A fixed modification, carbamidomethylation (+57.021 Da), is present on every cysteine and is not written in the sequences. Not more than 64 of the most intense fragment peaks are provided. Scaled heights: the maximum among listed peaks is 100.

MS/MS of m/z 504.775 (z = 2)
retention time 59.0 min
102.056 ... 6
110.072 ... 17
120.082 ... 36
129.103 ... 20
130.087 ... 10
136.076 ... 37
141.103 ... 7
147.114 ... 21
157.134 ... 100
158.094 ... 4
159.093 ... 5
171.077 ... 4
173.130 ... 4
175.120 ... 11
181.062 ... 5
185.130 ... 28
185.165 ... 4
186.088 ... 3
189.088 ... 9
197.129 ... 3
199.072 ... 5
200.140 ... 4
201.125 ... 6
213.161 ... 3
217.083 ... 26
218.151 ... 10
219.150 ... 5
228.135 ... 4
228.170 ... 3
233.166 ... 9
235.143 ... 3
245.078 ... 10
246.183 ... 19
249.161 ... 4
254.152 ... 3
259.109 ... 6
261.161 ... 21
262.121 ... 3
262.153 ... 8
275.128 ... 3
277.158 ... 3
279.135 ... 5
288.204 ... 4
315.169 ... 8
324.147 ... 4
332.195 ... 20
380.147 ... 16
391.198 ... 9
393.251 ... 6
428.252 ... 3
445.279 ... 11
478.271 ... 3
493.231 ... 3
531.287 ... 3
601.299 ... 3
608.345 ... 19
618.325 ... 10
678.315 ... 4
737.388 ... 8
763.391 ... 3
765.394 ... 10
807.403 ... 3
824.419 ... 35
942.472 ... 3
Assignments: y1 +K = 147.114 | y2 +A = 218.151 | y3 +N = 332.195 | y4 +L = 445.279 | y5 +Y = 608.345 | y6 +E = 737.388 | y7 +S = 824.419 | b2 +AL = 185.130 | y1-H2O = 129.103 | y1-NH3 = 130.087 | y2-H2O = 200.140 | y2-NH3 = 201.125 | y3-NH3 = 315.169 | y4-NH3 = 428.252 | b3-H2O = 254.152 | a2 = 157.134 | internal NA-CO = 158.094 | internal NA = 186.088 | internal SE-CO = 189.088 | internal SE-H2O = 199.072 | internal SE = 217.083 | internal LN = 228.135 | internal YL-CO = 249.161 | internal YL = 277.158 | internal SEY = 380.147 | internal YLN = 391.198 | internal LSEY = 493.231 | imm. E = 102.056 | imm. Y = 136.076
Sequence: ALSEYLNAK
Probability: 99%
Mods: none; Chemical formula: C45H73N11O15; Bonds covered: 7 of 8; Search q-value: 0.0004; Protein's organism: Candida albicans; Measured neutral mass: 1007.535 Da; Order not fixed by the main ion series: A1-L2

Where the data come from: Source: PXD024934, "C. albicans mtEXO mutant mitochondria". The sample was prepared from Candida albicans. Sample details: material: isolated mitochondria; extract: FASP trypsin digest. The sample was digested using trypsin. Instrument: LTQ Orbitrap Elite (fragmentation by HCD).